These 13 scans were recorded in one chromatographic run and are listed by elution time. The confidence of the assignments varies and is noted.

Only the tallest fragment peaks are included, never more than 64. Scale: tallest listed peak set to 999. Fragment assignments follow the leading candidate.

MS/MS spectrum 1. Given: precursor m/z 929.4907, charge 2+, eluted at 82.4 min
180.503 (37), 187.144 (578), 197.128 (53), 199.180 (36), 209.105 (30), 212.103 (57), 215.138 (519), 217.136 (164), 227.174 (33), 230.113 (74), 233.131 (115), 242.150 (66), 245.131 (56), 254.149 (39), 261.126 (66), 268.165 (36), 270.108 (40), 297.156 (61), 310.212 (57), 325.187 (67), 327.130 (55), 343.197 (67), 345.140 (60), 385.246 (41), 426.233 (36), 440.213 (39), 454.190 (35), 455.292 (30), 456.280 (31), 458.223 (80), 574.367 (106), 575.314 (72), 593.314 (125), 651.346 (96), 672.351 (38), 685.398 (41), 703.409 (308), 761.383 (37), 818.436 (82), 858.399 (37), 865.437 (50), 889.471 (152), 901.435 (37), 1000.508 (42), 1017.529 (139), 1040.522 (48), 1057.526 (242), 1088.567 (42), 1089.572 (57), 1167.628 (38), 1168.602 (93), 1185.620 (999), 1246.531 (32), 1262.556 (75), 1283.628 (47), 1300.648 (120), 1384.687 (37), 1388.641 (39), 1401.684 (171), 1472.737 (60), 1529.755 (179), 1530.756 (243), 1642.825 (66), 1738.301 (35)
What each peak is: 574.37 is y5+, 703.41 is y6+ +E, 818.44 is y7+ +D, 889.47 is y8+ +A, 1017.53 is y9+ +Q, 1088.57 is y10+ +A, 1185.62 is y11+ +P, 593.31 is y11++, 1300.65 is y12+ +D, 1401.68 is y13+ +T, 1472.74 is y14+ +A, 1529.76 is y15+ +G, 1642.83 is y16+ +I, 215.14 is b2+ +TL, 385.25 is b4+ +IG, 456.28 is b5+ +A, 672.35 is b7+ +TD, 685.40 is y6-H2O+, 1000.51 is y9-NH3+, 1168.60 is y11-NH3+, 197.13 is b2-H2O+, 310.21 is b3-H2O+, 187.14 is a2+, 199.18 is int(LI-CO), 212.10 is int(GAT-H2O), 227.17 is int(LI), 230.11 is int(GAT), 242.15 is int(IGA), 297.16 is int(PAQ), 343.20 is int(IGAT), 345.14 is int(GATD), 1089.57 is y10+ isotope, 1530.76 is y15+ isotope
Rank 1: TLIGATDPAQADEGTIRK picked at isotope +1 (0.99)

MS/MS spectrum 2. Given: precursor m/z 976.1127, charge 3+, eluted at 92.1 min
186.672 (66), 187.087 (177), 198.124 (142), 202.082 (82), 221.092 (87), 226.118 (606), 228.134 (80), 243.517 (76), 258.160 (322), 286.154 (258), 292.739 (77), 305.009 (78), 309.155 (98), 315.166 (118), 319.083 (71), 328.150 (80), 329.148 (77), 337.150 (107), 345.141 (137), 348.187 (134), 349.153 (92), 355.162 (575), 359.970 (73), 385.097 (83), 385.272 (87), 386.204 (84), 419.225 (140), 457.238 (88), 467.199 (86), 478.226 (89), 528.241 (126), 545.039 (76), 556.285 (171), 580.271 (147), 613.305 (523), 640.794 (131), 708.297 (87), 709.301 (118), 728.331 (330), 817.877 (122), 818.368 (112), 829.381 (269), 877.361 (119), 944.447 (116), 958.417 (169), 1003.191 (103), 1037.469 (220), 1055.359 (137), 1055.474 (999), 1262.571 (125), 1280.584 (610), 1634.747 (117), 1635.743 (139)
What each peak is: 348.19 is y4+, 419.23 is y5+ +A, 556.29 is y6+ +H, 613.31 is y7+ +G, 728.33 is y8+ +N(deam), 829.38 is y9+ +T, 958.42 is y10+ +E, 1055.47 is y11+ +P, 528.24 is y11++, 1280.58 is y13+ +PQ, 640.79 is y13++, 1634.75 is y17+, 817.88 is y17++, 286.15 is b2+ +VW, 944.45 is b9+, 1037.47 is y11-H2O+, 1262.57 is y13-H2O+, 258.16 is a2+, 198.12 is int(QP-CO), 202.08 is int(SN), 221.09 is int(YG), 226.12 is int(QP), 228.13 is int(NL), 315.17 is int(SNL), 328.15 is int(PET), 337.15 is int(EPQ-H2O), 345.14 is int(SDAA), 349.15 is int(YGQ), 355.16 is int(EPQ), 386.20 is int(ASNL), 478.23 is int(SNLY), 580.27 is int(PGAEPQ), 1635.74 is y17+ isotope
Rank 1: VWSDAASNLYGQPGAEPQPETN(deam)GHAGGSK (0.90)

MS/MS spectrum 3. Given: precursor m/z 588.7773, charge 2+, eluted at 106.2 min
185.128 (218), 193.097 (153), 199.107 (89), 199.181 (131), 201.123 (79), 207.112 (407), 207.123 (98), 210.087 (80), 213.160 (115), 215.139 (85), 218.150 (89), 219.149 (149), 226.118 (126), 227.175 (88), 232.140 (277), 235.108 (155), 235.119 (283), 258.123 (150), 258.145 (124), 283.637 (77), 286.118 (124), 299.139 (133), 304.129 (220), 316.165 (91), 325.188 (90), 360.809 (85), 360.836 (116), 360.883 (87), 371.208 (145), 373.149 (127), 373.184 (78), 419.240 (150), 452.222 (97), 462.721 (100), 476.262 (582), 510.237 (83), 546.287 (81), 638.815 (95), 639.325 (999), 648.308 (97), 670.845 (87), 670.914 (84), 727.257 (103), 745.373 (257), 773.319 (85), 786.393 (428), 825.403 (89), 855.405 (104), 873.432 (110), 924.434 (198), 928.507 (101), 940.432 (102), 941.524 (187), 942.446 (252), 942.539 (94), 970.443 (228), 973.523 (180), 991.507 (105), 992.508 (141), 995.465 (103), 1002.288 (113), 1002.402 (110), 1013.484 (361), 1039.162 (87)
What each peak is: 419.24 is y3+ +PFR, 476.26 is y4+ +G, 639.33 is y5+ +Y, 786.39 is y6+ +F, 873.43 is y7+ +S, 942.45 is y8+ +S(-h2o), 1013.48 is y9+ +A, 235.11 is b2+ +YA, 304.13 is b3+ +S(-h2o), 924.43 is y8-H2O+, 462.72 is y8-H2O++, 995.47 is y9-H2O+, 286.12 is b3-H2O+, 373.15 is b4-H2O+, 207.11 is a2+
Rank 1: YAS(-h2o)SFYGPFR (0.80); or YASS(-h2o)FYGPFR (0.10)

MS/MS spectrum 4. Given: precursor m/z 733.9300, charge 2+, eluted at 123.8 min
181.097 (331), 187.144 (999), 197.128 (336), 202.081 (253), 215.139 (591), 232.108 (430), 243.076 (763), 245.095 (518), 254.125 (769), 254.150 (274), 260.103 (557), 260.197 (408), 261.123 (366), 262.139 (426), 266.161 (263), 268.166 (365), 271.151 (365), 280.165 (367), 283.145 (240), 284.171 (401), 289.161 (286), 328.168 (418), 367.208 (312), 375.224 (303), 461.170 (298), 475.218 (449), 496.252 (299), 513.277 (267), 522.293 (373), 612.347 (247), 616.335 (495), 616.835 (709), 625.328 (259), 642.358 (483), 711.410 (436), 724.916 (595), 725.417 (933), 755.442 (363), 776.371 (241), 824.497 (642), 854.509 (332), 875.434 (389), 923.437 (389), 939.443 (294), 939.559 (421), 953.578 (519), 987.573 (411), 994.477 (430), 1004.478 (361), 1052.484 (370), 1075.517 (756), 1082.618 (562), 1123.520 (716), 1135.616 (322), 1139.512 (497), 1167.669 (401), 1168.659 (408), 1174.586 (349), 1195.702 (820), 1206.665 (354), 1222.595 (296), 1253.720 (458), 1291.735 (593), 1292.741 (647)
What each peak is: 642.36 is y6+, 755.44 is y7+ +L, 854.51 is y8+ +V, 953.58 is y9+ +V, 1082.62 is y10+ +E, 1195.70 is y11+ +I, 271.15 is b2+ +NR, 513.28 is b4+ +IE, 612.35 is b5+ +V, 711.41 is b6+ +V, 824.50 is b7+ +L, 1291.74 is b12+, 625.33 is y6-NH3+, 254.13 is b2-NH3+, 367.21 is b3-NH3+, 496.25 is b4-NH3+, 724.92 is prec-NH3++, 254.15 is int(PGV), 268.17 is int(LPG), 725.42 is prec-NH3++ isotope, 1292.74 is b12+ isotope
Rank 1: NRIEVVLPGVVDR picked at isotope +1 (0.99)

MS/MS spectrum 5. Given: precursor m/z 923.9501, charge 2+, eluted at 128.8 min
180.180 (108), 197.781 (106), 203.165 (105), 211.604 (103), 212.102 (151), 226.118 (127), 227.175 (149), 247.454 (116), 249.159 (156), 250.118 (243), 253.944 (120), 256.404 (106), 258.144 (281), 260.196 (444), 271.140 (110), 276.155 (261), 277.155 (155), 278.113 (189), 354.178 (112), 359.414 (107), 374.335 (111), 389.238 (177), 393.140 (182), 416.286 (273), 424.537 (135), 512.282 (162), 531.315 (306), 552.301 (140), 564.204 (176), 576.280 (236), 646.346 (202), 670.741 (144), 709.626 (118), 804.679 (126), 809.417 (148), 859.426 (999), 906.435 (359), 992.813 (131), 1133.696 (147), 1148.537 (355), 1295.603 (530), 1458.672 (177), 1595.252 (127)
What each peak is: 276.16 is y2+ +EK, 389.24 is y3+ +I, 552.30 is y4+ +Y, 1148.54 is b11+, 1295.60 is b12+ +F, 1458.67 is b13+ +Y, 258.14 is y2-H2O+, 212.10 is int(PGG), 278.11 is int(GGY), 393.14 is int(DGGY)
Rank 1: KPGGW(ox)TLDGGYFYIEK (0.20); or KP(ox)GGWTLDGGYFYIEK (0.15)

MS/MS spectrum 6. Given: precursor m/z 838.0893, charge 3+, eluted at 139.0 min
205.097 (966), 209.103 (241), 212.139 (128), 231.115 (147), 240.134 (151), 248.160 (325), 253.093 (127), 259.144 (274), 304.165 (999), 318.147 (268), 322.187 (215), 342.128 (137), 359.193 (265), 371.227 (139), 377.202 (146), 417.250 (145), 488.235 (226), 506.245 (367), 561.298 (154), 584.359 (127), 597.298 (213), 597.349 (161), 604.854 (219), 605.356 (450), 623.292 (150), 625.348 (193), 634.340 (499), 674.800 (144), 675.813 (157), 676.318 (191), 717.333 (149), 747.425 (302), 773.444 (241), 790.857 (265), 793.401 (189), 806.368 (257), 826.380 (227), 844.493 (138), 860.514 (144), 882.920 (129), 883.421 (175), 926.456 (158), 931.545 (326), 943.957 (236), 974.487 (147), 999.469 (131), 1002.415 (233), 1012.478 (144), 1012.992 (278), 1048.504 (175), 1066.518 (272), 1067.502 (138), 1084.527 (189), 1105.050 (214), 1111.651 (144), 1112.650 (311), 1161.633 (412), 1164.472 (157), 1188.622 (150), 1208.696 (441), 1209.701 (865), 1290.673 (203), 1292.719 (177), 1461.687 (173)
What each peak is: 248.16 is y2+ +TK, 377.20 is y3+ +E, 506.25 is y4+ +E, 634.34 is y5+ +K, 747.43 is y6+ +I, 860.51 is y7+ +L, 931.55 is y8+ +A, 1161.63 is y10+ +TE, 1290.67 is y11+ +E, 793.40 is y14++ +GTH, 943.96 is y16++ +WD, 1012.48 is y17++ +H, 205.10 is b2+ +GF, 304.17 is b3+ +V, 417.25 is b4+ +I, 625.35 is b6+ +AH, 926.46 is b8+ +WD, 1084.53 is b10+ +GT, 675.81 is b12++ +HE, 790.86 is b14++ +TE, 826.38 is b15++ +A, 882.92 is b16++ +L, 359.19 is y3-H2O+, 488.24 is y4-H2O+, 1066.52 is b10-H2O+, 717.33 is b13-H2O++, 597.35 is a6+, 209.10 is int(AH), 322.19 is int(IAH), 371.23 is int(IKE), 676.32 is b12++ isotope, 883.42 is b16++ isotope
Rank 1: GFVIAHWDGTHETEALIKEETK picked at isotope +1 (0.99)

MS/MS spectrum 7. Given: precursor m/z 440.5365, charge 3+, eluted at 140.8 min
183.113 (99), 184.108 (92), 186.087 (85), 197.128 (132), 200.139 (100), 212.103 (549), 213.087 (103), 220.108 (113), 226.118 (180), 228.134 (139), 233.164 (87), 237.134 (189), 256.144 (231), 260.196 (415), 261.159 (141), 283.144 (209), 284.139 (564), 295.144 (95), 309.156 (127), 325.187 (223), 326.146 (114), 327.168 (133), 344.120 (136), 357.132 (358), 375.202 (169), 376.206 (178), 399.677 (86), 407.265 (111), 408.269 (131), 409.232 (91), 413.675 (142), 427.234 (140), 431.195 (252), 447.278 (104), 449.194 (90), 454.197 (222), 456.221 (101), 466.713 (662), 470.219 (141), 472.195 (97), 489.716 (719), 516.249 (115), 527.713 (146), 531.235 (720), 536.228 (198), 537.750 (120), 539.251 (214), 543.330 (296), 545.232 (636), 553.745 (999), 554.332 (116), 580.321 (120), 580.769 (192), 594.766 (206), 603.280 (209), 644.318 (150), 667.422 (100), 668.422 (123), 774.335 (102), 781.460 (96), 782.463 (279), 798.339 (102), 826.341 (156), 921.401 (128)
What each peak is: 774.34 is y6+, 921.40 is y7+ +F, 826.34 is b8+
Rank 1: GGVGQFEILYAQ + a calcium ion in place of two protons (+37.947 Da) (site open) (0.40)

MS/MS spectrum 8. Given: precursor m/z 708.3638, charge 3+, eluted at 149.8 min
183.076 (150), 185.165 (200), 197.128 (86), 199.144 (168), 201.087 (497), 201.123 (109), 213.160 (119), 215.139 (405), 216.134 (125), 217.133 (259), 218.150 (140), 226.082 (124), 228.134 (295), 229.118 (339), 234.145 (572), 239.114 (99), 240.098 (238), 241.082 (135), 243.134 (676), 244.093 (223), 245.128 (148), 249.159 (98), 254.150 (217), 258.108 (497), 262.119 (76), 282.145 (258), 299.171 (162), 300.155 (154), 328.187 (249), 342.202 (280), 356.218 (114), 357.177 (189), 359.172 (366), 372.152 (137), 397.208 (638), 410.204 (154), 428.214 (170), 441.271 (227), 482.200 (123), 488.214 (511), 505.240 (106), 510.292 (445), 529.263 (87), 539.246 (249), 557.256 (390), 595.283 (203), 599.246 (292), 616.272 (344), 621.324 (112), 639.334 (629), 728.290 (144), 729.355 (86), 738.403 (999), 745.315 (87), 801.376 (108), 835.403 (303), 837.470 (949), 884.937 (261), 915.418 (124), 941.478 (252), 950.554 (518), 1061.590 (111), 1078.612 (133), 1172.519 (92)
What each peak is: 234.15 is y2+ +SK, 397.21 is y3+ +Y, 510.29 is y4+ +L, 639.33 is y5+ +E, 738.40 is y6+ +V, 837.47 is y7+ +V, 950.55 is y8+ +L, 1078.61 is y9+ +Q, 201.09 is b2+ +EA, 300.16 is b3+ +V, 428.21 is b4+ +Q, 557.26 is b5+ +E, 801.38 is b7+ +PF, 915.42 is b8+ +N, 1172.52 is b10+ +EQ, 216.13 is y2-H2O+, 621.32 is y5-H2O+, 1061.59 is y9-NH3+, 183.08 is b2-H2O+, 282.15 is b3-H2O+, 410.20 is b4-H2O+, 539.25 is b5-H2O+, 529.26 is a5+, 185.17 is int(LV-CO), 199.14 is int(VV), 201.12 is int(VE-CO), 213.16 is int(LV), 215.14 is int(EL-CO), 217.13 is int(PF-CO), 226.08 is int(NE-H2O), 228.13 is int(VQ), 229.12 is int(VE), 240.10 is int(QE-H2O), 243.13 is int(EL), 244.09 is int(NE), 245.13 is int(PF), 258.11 is int(QE), 262.12 is int(FN), 299.17 is int(AVQ), 328.19 is int(VVE), 342.20 is int(VEL), 357.18 is int(VQE), 359.17 is int(PFN), 372.15 is int(NEQ), 441.27 is int(LVVE), 488.21 is int(EPFN), 616.27 is int(PFNEQ), 729.36 is int(PFNEQL)
Rank 1: EAVQEPFNEQLVVELYSK picked at isotope +1 (0.99)

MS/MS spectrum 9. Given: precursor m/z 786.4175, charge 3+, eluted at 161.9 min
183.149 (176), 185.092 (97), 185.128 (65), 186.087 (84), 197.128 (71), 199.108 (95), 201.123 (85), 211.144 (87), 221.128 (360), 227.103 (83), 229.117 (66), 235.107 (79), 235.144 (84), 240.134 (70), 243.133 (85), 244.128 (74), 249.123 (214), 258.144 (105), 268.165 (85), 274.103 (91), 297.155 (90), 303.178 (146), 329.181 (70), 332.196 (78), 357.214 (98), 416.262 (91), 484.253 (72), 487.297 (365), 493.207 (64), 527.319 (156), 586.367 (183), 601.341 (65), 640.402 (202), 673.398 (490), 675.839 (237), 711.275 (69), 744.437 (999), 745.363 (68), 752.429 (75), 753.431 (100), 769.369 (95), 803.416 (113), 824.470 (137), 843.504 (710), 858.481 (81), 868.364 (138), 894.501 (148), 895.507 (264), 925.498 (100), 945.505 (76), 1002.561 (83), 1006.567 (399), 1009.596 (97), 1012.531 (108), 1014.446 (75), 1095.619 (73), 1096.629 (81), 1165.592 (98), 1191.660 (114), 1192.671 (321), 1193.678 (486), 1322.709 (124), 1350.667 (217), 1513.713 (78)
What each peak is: 303.18 is y3+ +GAR, 416.26 is y4+ +L, 487.30 is y5+ +A, 586.37 is y6+ +V, 673.40 is y7+ +S, 744.44 is y8+ +A, 843.50 is y9+ +V, 1006.57 is y10+ +Y, 244.13 is b2+ +KD, 357.21 is b3+ +L, 527.32 is b5+ +GL, 640.40 is b6+ +I, 858.48 is b8+ +SM, 945.51 is b9+ +S, 1165.59 is b11+ +YG, 1350.67 is b13+ +NA, 675.84 is b13++, 227.10 is b2-NH3+, 199.11 is b4-NH3++, 185.13 is int(AL), 186.09 is int(NA), 201.12 is int(IS), 229.12 is int(DL), 235.11 is int(AY), 240.13 is int(VAS-H2O), 258.14 is int(VAS), 329.18 is int(ASVA)
Rank 1: KDLGLISMSYGNAYVASVALGAR picked at isotope +1 (0.99)

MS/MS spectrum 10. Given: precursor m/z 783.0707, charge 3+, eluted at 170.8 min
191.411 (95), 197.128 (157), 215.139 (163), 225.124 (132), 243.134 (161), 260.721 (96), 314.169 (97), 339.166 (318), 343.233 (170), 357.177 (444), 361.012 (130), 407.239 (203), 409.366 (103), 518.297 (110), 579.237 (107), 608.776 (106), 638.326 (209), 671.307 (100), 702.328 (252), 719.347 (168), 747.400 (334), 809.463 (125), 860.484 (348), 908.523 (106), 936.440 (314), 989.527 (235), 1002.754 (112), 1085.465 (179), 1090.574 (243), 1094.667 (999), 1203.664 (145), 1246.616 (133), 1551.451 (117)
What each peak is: 518.30 is y4+, 747.40 is y6+ +TQ, 860.48 is y7+ +L, 989.53 is y8+ +E, 1090.57 is y9+ +T, 1203.66 is y10+ +L
Rank 1: NTKHELQEYLTELTQTELR picked at isotope +1 (0.90)

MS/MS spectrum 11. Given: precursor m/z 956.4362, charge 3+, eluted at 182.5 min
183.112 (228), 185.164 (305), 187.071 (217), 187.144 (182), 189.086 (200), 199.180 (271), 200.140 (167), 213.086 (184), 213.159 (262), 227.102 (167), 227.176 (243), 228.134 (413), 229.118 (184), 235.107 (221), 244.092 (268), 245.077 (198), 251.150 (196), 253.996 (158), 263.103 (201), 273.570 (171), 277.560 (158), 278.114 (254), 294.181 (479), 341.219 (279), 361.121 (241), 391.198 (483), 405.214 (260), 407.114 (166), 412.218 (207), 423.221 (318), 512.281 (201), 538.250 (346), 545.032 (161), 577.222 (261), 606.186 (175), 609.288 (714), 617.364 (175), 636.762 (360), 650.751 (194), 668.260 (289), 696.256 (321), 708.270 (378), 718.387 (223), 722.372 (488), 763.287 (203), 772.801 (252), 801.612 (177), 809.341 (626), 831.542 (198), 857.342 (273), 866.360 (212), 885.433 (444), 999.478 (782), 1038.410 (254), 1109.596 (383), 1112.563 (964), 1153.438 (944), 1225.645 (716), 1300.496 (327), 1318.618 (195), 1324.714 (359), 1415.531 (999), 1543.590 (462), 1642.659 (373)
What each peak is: 294.18 is y2+ +FK, 423.22 is y3+ +E, 538.25 is y4+ +D, 609.29 is y5+ +A, 722.37 is y6+ +L, 885.43 is y7+ +Y, 999.48 is y8+ +N, 1112.56 is y9+ +I, 1225.65 is y10+ +I, 1324.71 is y11+ +V, 189.09 is b2+ +ST, 696.26 is b7+, 809.34 is b8+ +L, 866.36 is b9+ +G, 1038.41 is b11+ +GD, 1153.44 is b12+ +D, 577.22 is b12++, 1300.50 is b13+ +F, 650.75 is b13++, 1415.53 is b14+ +D, 708.27 is b14++, 1543.59 is b15+ +Q, 1642.66 is b16+ +V, 405.21 is y3-H2O+, 763.29 is b15-H2O++, 668.26 is a7+, 185.16 is int(VI-CO), 187.07 is int(AD), 199.18 is int(II-CO), 200.14 is int(QV-CO), 213.16 is int(VI), 227.18 is int(II), 228.13 is int(QV), 235.11 is int(DF-CO), 244.09 is int(DQ), 245.08 is int(DE), 251.15 is int(HL), 263.10 is int(DF), 278.11 is int(NY), 341.22 is int(QVI), 391.20 is int(INY)
Rank 1: STDGD(-h2o)THLGGDDFDQVIINYLADEFK (0.30); or STD(-h2o)GDTHLGGDDFDQVIINYLADEFK (0.30); or STDGDT(-h2o)HLGGDDFDQVIINYLADEFK (0.30)

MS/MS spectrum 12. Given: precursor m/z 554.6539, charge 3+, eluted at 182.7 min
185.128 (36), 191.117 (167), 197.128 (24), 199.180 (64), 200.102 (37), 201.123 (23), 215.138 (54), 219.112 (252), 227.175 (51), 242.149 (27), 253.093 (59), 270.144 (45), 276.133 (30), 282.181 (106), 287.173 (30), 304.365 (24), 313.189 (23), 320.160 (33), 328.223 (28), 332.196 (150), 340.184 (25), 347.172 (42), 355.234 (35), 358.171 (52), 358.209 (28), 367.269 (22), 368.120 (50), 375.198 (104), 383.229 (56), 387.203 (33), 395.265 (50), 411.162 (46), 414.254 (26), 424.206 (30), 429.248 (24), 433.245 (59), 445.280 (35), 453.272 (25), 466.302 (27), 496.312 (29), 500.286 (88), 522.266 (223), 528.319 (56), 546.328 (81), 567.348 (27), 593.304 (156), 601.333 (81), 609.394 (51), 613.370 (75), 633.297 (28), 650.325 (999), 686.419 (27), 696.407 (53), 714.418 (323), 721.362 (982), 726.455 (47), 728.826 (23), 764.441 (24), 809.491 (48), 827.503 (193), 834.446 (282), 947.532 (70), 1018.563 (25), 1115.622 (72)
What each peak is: 375.20 is y3+ +AER, 522.27 is y4+ +F, 593.30 is y5+ +A, 650.33 is y6+ +G, 721.36 is y7+ +A, 834.45 is y8+ +I, 947.53 is y9+ +L, 1018.56 is y10+ +A, 1115.62 is y11+ +P, 219.11 is b2+ +FA, 332.20 is b3+ +I, 445.28 is b4+ +I, 546.33 is b5+ +T, 714.42 is b7+ +PA, 827.50 is b8+ +L, 358.17 is y3-NH3+, 633.30 is y6-NH3+, 528.32 is b5-H2O+, 696.41 is b7-H2O+, 809.49 is b8-H2O+, 191.12 is a2+, 686.42 is a7+, 185.13 is int(AI), 197.13 is int(IT-H2O), 199.18 is int(II-CO), 200.10 is int(AGA), 215.14 is int(IT), 227.18 is int(II), 242.15 is int(IAG), 270.14 is int(TPA), 276.13 is int(GAF), 282.18 is int(PAL), 313.19 is int(IAGA), 328.22 is int(IIT), 347.17 is int(AGAF), 355.23 is int(LIAG), 383.23 is int(ITPA), 395.27 is int(PALI), 466.30 is int(PALIA)
Rank 1: FAIITPALIAGAFAER picked at isotope +1 (0.99)

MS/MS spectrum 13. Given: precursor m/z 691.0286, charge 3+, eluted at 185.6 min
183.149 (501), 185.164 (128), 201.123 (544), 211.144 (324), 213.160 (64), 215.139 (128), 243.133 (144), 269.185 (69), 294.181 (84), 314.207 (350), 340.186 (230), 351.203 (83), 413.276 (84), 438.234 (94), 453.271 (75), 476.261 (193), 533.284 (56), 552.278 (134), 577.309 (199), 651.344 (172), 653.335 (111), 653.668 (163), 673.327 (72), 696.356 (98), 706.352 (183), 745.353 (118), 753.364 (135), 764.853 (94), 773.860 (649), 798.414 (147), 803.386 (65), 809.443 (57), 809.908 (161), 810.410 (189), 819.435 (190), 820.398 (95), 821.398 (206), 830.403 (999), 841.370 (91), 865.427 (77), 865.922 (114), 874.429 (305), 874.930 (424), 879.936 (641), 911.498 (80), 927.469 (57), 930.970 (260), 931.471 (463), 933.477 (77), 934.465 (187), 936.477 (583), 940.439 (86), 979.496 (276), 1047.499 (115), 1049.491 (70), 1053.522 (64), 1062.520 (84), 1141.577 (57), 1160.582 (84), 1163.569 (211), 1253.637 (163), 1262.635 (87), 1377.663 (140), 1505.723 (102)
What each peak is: 294.18 is y2+ +FK, 351.20 is y3+ +G, 438.23 is y4+ +S, 552.28 is y5+ +N, 651.34 is y6+ +V, 798.41 is y7+ +F, 911.50 is y8+ +L, 1062.52 is y9+ +E(na), 1163.57 is y10+ +T, 1262.64 is y11+ +V, 1377.66 is y12+ +D, 1505.72 is y13+ +Q, 753.36 is y13++, 809.91 is y14++ +I, 874.43 is y15++ +E, 930.97 is y16++ +L, 979.50 is y17++ +P, 653.34 is y17+++, 211.14 is b2+ +IP, 453.27 is b4+ +LE, 809.44 is b7+ +IQD, 1160.58 is b10+ +VTE(na), 865.43 is y15-H2O++, 865.92 is y15-NH3++, 183.15 is a2+, 340.19 is int(PLE), 696.36 is int(PLEIQD), 653.67 is y17+++ isotope, 810.41 is y14++ isotope, 874.93 is y15++ isotope, 931.47 is y16++ isotope
Rank 1: IPLEIQDVTELFVNSGFK, carrying a sodium ion in place of a proton (+21.982 Da) at an undetermined site (0.90)

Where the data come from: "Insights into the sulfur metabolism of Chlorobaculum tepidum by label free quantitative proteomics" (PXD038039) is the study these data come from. Taxonomy: Chlorobaculum tepidum TLS. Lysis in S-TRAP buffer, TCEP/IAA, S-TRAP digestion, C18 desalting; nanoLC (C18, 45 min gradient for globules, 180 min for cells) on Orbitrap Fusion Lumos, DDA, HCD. Recorded for this sample: material: whole cell lysate; time: 20 hours post incubation. Enzymatic digestion was performed using trypsin. Ion dissociation was performed by HCD.